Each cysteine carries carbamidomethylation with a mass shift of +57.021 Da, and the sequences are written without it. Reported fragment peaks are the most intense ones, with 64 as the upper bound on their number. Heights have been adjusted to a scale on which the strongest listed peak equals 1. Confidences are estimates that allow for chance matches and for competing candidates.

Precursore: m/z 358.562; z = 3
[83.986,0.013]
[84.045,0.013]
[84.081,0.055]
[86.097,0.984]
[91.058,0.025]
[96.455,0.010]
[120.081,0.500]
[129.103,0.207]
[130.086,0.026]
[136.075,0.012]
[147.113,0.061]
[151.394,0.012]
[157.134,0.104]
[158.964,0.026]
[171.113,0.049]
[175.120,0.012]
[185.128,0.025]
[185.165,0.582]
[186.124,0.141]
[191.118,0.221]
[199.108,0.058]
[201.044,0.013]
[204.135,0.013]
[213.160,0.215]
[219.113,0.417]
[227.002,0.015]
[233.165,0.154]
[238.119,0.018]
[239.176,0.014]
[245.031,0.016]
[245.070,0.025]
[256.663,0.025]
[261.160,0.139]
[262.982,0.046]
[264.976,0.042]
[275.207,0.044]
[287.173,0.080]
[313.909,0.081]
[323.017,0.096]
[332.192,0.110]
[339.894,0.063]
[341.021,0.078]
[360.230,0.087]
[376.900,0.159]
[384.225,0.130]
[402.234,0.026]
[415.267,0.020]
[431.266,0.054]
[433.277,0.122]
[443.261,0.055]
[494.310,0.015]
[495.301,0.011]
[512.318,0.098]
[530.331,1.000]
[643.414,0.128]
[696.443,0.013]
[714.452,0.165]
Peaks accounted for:
530.331	y5
86.097	L/I immonium
185.165	a2
120.081	F immonium
219.113	internal FA
191.118	internal FA-CO
213.160	b2
129.103	y1-H2O
714.452	y7
233.165	internal LF-CO
186.124	internal GK
261.160	internal LF
384.225	internal PTGK
643.414	y6
433.277	y4
157.134	internal AI-CO
512.318	y5-H2O
360.230	b3
287.173	internal TGK
147.113	y1
199.108	internal PT
84.081	K-NH3 immonium
431.266	b4
171.113	internal PT-CO
275.207	y2
130.086	y1-NH3
256.663	y5-H2O^2
185.128	internal AI
415.267	y4-H2O
696.443	y7-H2O
Top hit: VLFAIPTGKK (confident)
PTMs: none
Theoretical neutral mass: 1072.6645 Da
Peptide ends: one end was not made by the enzyme
Order taken from the database: V1-L2, T7-G8

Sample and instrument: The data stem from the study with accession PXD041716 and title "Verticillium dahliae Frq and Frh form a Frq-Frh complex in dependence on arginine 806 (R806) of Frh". Biological source: Verticillium dahliae JR2. Recorded for this sample: strain: JR2; material: mycelium; medium: simulated xylem medium; time: 2 days; extract: GFP pull-down eluate. Enzyme: trypsin. The peptides were measured on Q Exactive HF. Peaks come from MaxQuant's processed lists, in which most multiply charged fragments are given as 1+.